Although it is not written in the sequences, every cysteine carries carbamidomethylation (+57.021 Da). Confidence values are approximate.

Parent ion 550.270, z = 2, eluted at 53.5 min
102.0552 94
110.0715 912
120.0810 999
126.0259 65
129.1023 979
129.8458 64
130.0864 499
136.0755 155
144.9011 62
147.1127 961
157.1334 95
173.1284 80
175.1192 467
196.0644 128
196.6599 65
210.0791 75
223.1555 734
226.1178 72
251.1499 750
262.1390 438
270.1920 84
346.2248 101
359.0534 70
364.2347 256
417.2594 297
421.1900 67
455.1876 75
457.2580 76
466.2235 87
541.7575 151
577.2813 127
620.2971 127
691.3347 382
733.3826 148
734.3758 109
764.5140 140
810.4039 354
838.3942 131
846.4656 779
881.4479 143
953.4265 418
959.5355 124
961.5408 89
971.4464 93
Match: RLFCNFDK (confidence 99%)
Elemental formula: C49H74N14O13S
Calculated mass: 1098.5280 Da
Intensity explained: 49%
Bonds covered: 6 of 7
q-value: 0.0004
From protein: DNA mismatch repair protein Msh6 (Msh6, P54276)
Taxon: Mus musculus
Neutral mass: 1098.525 Da
Stretches of unproven order: R1-L2
Fragment annotation:
immonium F	120.0810
y1-H2O	129.1023
y1	147.1127
y1-NH3	130.0864
y2	262.1390
b7	953.4265
b5	691.3347
a6	810.4039
b3	417.2594
precursor-NH3²⁺	541.7575
b6	838.3942
b4	577.2813
b2	270.1920
internal LFC	421.1900
Probably co-isolated: HLIIGVSSDR/2 at m/z 548.81, with y1 175.1192, b2 251.1499, b3 364.2347, y6 620.2971, y7 733.3826, y8 846.4656

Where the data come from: Sampled organism(s): Mus musculus. The digestion used trypsin. Fragmentation was carried out by HCD, with Orbitrap Fusion Lumos as the instrument.